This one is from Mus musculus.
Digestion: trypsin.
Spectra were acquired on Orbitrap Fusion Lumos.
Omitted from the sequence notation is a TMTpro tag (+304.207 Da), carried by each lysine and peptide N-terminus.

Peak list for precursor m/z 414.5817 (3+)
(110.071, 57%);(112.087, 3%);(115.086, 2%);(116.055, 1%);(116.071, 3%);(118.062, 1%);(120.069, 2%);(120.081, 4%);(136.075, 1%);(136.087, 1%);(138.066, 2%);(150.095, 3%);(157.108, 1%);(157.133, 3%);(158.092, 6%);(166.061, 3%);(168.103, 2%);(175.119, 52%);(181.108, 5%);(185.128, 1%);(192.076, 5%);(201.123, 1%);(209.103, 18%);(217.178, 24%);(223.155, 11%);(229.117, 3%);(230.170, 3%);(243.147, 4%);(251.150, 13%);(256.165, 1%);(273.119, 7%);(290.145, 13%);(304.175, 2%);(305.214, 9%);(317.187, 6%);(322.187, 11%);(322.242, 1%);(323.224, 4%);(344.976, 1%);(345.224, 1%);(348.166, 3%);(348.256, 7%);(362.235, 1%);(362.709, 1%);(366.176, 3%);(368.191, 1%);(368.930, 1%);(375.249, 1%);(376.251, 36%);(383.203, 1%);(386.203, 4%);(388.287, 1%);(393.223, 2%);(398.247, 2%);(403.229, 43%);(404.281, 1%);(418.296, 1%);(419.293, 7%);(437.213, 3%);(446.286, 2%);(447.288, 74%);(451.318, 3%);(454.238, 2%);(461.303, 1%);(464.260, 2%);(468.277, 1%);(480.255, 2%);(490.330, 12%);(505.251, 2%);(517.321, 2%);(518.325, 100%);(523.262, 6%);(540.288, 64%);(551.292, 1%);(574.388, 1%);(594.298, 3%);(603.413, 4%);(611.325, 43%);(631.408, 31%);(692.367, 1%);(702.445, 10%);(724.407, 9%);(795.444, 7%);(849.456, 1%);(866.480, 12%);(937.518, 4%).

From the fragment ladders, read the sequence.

The precursor is at m/z 414.5817, its charge is 3+, and its neutral mass is 1240.723 Da.

y series from the C-terminal end, starting value H2O + H+ (19.018):
y1 175.119: +156.101 = R
y2 290.145: +115.026 = D
y3 403.229: +113.084 = L/I
y4 540.288: +137.059 = H
y5 611.325: +71.037 = A
y6 724.407: +113.082 = L/I
y7 795.444: +71.037 = A
y8 866.480: +71.036 = A
Gap between the last y ion and the whole peptide (MH+): 375.25 = A with the terminal +304.21

b ions, from the N-terminus, starting at a proton (1.007):
b1 376.251: +375.244 = A with the terminal +304.21
b2 447.288: +71.037 = A
b3 518.325: +71.037 = A
b4 631.408: +113.083 = L/I
b5 702.445: +71.037 = A

Assigned peptide AAALAHLDR, theoretical mass 1240.721 Da. Note that the steps do not separate L from I.

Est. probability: 0.99
Ions assigned: 518.325 b3; 447.288 b2; 540.288 y4; 110.071 imm(H); 175.119 y1; 403.229 y3; 611.325 y5; 376.251 b1; 631.408 b4; 209.103 int. AH; 290.145 y2; 251.150 int. HL; 866.480 y8; 490.330 a3; 322.187 int. LAH; 223.155 int. HL-CO; 702.445 b5; 724.407 y6; 305.214 whole tag; 795.444 y7; 419.293 a2; 273.119 y2-NH3; 348.256 a1; 523.262 y4-NH3; 158.092 y1-NH3; 181.108 int. AH-CO; 386.203 y3-NH3; 603.413 a4; 594.298 y5-NH3; 157.133 int. AL-CO; 366.176 int. HLD; 437.213 int. AHLD; 112.087 imm(R-NH3); 229.117 int. LD; 393.223 int. ALAH; 201.123 int. LD-CO; 185.128 int. AL; 849.456 y8-NH3; 362.709 y6++; 157.108 y1-H2O; 256.165 int. AAL